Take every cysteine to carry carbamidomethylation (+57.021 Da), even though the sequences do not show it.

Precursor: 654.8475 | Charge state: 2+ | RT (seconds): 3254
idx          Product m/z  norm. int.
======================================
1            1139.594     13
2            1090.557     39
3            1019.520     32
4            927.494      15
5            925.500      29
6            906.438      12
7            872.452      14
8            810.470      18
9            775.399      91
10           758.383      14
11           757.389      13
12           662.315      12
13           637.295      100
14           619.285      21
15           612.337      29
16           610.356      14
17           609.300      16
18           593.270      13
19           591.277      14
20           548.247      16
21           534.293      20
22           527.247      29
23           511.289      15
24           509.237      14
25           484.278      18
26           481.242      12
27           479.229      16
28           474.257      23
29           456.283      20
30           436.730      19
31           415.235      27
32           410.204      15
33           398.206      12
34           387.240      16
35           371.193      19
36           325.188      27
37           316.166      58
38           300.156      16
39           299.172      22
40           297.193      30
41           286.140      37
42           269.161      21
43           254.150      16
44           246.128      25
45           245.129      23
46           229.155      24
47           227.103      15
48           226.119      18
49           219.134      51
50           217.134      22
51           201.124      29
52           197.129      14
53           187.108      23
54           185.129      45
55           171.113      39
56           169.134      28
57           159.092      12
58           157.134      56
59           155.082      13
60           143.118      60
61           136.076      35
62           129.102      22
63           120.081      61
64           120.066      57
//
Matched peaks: 120.066 y1, 219.134 y2, 534.293 y5, 185.129 b2, 371.193 b4, 484.278 b5, 612.337 b6, 775.399 b7, 872.452 b8, 1019.520 b9, 1090.557 b10, 201.124 y2-18, 757.389 b7-18, 157.134 a2, 456.283 a5, 299.172 GLQ internal, 300.156 LEG internal, 316.166 PFA internal, 415.235 PFAV internal, 479.229 YPFA internal, 120.081 F immonium, 136.076 Y immonium
Candidate peptides:
- ALEGLQYPFAVT, very strong
Modifications: none; Elemental formula: C62H93N13O18; Theoretical neutral mass: 1307.6762 Da; Mass error: +3.3 ppm; Intensity explained: 45%; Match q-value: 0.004; Source protein: Nidogen-1 (NID1, P14543); Measured neutral mass: 1307.680 Da; Termini: one end was not made by the enzyme; Order not shown by the fragments: A1-L2, E3-G4

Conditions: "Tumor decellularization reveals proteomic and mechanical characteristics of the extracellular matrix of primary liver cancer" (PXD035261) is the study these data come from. The sample was prepared from Homo sapiens. The study characterizes the extracellular matrix of primary liver cancers (hepatocellular carcinoma and cholangiocarcinoma) by decellularizing tumor and adjacent liver tissue and profiling the matrix proteome, alongside mechanical testing. Tumor and adjacent non-tumor matrix scaffolds from patients were analyzed by label-free proteomics, some with repeat injections. Proteins were proteolysed with trypsin. The instrument was Orbitrap Fusion Lumos, and the fragmentation method was HCD.